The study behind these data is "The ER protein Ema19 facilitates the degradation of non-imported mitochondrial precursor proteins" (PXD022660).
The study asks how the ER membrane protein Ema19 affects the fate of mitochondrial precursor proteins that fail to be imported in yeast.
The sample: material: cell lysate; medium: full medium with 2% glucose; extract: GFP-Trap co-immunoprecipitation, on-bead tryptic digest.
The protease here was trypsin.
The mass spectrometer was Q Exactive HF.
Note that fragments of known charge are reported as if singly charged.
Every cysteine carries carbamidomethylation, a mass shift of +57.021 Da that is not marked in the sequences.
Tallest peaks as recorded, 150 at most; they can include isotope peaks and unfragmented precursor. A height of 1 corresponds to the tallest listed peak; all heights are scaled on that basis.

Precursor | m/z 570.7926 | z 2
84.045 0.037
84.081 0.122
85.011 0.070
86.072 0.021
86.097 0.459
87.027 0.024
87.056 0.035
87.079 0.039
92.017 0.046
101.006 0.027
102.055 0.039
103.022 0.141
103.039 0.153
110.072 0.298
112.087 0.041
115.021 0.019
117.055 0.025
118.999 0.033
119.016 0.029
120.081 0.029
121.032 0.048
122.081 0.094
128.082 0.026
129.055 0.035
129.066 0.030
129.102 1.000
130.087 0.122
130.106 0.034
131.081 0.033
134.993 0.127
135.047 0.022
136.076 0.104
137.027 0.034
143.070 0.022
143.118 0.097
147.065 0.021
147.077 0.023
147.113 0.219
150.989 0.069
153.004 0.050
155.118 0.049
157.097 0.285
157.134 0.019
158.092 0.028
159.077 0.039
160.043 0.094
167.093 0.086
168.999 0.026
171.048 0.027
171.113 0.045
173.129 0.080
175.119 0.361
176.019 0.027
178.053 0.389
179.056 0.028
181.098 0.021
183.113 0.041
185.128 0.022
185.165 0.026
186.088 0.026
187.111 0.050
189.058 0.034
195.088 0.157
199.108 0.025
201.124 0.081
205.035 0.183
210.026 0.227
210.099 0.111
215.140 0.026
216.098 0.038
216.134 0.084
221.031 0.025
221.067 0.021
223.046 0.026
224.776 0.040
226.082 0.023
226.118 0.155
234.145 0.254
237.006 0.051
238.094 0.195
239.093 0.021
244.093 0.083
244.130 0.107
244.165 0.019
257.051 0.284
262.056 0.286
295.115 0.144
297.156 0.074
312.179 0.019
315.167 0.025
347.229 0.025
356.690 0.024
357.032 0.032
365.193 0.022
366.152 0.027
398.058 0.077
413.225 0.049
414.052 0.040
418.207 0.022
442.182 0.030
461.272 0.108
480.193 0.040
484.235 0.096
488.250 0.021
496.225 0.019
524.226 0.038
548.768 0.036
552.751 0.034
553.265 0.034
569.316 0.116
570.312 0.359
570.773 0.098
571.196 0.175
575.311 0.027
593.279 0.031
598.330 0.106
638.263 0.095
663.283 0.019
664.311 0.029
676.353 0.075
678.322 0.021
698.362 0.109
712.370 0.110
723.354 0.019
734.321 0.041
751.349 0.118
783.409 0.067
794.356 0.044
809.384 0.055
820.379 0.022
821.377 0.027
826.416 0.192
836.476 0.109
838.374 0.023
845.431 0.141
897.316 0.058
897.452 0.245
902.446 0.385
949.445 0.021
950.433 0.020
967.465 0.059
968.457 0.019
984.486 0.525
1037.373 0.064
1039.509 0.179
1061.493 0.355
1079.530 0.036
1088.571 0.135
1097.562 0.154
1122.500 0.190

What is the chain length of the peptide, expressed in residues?
Residue count: 10.

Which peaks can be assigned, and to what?
147.113 [y1], 234.145 [y2], 347.229 [y3], 461.272 [y4], 598.330 [y5], 712.370 [y6], 356.690 [y6++], 826.416 [y7], 897.452 [y8], 984.486 [y9], 157.097 [b1], 244.130 [b2], 315.167 [b3], 794.356 [b7], 130.087 [y1-NH3], 809.384 [y7-NH3], 967.465 [y9-NH3], 484.235 [y9-NH3++], 226.118 [b2-H2O], 297.156 [b3-H2O], 663.283 [b6-NH3], 129.102 [a1], 216.134 [a2], 365.193 [int. HNI], 366.152 [int. NNH], 480.193 [int. NNHN], 84.081 [immonium K-NH3], 86.097 [immonium L/I], 87.056 [immonium N], 110.072 [immonium H], 130.106 [a1 13C]

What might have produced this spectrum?
(carb)-ISANNHNISK
Confidence in the match: highly likely, 90%

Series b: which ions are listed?
b1, b2, b3 and b7.

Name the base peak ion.
Assignment for m/z 129.102: a1, i.e. the first residue (I), charge 1+, minus CO.

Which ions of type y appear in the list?
y1, y2, y3, y4, y5, y6, y7, y8 and y9.

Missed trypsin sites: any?
Missed sites: 0.